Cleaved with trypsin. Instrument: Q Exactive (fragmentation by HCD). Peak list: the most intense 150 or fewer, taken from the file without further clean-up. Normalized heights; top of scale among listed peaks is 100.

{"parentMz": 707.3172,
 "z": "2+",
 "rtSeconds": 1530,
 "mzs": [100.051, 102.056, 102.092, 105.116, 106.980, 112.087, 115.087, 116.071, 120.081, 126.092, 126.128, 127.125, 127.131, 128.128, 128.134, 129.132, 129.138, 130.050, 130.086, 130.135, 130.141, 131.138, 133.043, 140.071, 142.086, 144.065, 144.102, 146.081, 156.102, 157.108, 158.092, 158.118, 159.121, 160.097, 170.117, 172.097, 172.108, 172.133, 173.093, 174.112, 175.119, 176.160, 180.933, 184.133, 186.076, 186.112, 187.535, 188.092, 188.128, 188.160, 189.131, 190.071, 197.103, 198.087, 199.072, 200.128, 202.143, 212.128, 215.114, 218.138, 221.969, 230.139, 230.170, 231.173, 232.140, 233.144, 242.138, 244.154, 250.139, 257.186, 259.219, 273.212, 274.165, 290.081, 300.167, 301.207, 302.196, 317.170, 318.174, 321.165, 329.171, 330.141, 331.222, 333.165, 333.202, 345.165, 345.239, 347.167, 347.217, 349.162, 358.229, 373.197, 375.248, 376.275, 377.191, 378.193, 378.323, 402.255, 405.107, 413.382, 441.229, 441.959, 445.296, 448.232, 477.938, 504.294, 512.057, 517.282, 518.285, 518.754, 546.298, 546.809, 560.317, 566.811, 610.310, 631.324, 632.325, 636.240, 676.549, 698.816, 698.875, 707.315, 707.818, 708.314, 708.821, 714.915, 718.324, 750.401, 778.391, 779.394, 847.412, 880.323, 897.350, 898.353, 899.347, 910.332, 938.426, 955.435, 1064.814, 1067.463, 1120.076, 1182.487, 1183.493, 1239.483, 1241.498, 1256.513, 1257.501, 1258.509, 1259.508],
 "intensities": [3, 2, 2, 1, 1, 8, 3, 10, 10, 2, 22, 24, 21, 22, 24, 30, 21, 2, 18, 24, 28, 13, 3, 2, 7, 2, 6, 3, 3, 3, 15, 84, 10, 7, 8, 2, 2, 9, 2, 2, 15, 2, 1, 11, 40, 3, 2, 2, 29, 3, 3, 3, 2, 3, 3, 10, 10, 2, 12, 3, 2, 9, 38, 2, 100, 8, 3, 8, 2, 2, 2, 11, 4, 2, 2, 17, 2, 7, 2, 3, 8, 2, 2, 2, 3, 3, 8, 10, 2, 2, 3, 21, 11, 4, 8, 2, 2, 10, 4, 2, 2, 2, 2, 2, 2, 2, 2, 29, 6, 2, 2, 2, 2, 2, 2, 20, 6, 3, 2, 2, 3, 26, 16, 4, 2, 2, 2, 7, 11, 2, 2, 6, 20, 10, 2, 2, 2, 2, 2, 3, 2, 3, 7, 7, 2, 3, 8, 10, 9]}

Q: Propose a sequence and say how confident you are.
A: [TMT6plex]-ATDNFC[Carbamidomethyl]EDGR
Match confidence: 99%

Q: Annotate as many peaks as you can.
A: y1 = 175.12, y2 = 232.14, y3 = 347.17, y5 = 636.24, y7 = 897.35, b1 = 301.21, b2 = 402.26, b3 = 517.28, b4 = 631.32, b5 = 778.39, b6 = 938.43, b7 = 1067.46, b8 = 1182.49, y1-H2O = 157.11, y1-NH3 = 158.09, y2-NH3 = 215.11, y3-NH3 = 330.14, y7-NH3 = 880.32, a1 = 273.21, a5 = 750.40, precursor^2+ = 707.32, internal C[Carbamidomethyl]ED = 405.11, immonium E = 102.06, immonium R-NH3 = 112.09, immonium F = 120.08, immonium C(cam) = 133.04, whole tag = 230.17, reporter ion = 126.13, reporter ion = 127.13, reporter ion = 127.13, reporter ion = 128.13, reporter ion = 128.13, reporter ion = 129.13, reporter ion = 129.14, reporter ion = 130.14, reporter ion = 130.14, reporter ion = 131.14, whole tag isotope = 231.17, y2 isotope = 233.14, b3 isotope = 518.29, b4 isotope = 632.33, precursor^2+ isotope = 707.82, precursor^2+ 2nd isotope = 708.31, precursor^2+ 3rd isotope = 708.82, b5 isotope = 779.39, y7 isotope = 898.35

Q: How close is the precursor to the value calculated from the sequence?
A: The mass error is +0.4 ppm, as the calculated m/z is 707.3169.

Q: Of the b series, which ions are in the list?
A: b1, b2, b3, b4, b5, b6, b7 and b8.

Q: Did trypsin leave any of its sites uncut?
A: No, none.

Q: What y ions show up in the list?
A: y1, y2, y3, y5 and y7.